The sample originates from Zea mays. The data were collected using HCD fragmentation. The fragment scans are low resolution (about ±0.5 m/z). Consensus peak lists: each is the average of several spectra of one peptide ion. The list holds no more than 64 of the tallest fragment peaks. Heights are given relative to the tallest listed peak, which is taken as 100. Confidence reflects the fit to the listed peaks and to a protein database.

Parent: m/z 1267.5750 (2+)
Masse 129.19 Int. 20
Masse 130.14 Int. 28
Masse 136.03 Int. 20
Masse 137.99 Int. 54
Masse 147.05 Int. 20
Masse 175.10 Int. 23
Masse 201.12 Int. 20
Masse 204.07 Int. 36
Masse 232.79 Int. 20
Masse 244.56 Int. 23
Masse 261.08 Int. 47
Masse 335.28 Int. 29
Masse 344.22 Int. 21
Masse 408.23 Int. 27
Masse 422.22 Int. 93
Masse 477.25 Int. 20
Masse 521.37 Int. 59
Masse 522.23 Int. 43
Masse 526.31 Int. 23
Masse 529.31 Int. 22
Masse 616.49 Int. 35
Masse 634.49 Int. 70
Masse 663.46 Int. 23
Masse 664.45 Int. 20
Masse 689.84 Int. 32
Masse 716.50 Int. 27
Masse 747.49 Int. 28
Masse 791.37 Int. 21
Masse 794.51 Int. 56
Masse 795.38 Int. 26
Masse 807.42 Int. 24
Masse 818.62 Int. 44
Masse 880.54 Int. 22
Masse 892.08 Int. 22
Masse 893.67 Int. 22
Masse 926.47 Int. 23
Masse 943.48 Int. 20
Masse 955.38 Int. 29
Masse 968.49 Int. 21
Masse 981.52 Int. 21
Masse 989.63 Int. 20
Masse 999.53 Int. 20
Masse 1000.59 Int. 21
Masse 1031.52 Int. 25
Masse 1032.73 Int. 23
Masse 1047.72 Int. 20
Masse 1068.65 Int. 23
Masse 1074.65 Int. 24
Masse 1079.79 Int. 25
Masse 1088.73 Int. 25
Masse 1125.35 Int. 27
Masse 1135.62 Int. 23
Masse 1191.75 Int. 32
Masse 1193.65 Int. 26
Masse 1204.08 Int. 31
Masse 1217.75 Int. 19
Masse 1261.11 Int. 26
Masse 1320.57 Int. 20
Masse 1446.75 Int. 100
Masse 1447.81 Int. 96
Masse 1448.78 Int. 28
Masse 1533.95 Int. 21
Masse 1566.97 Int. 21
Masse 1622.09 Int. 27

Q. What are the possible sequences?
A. {"M[+15.9949]LM[+15.9949]NGTSM[+15.9949]SSPSAC[+57.0215]GGVALLVSGMK": 0.99}

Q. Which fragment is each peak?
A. 147.05 is y1 +K, 335.28 is y3 +GM, 422.22 is y4 +S, 521.37 is y5 +V, 634.49 is y6 +L, 747.49 is y7 +L, 818.62 is y8 +A, 1031.52 is y11 +GGV, 1191.75 is y12 +C[+57.0215], 1446.75 is y15 +PSA, 1533.95 is y16 +S, 261.08 is b2 +M[+15.9949]L, 408.23 is b3 +M[+15.9949], 129.19 is y1-18, 130.14 is y1-17, 663.46 is b6-17, 1447.81 is y15 M+1

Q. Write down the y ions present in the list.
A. y1, y3, y4, y5, y6, y7, y8, y11, y12, y15 and y16.

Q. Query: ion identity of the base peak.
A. Peak m/z 1446.75 -> y15: the last 15 residues (PSACGGVALLVSGMK), charge 1+.

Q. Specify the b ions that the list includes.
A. b2 and b3.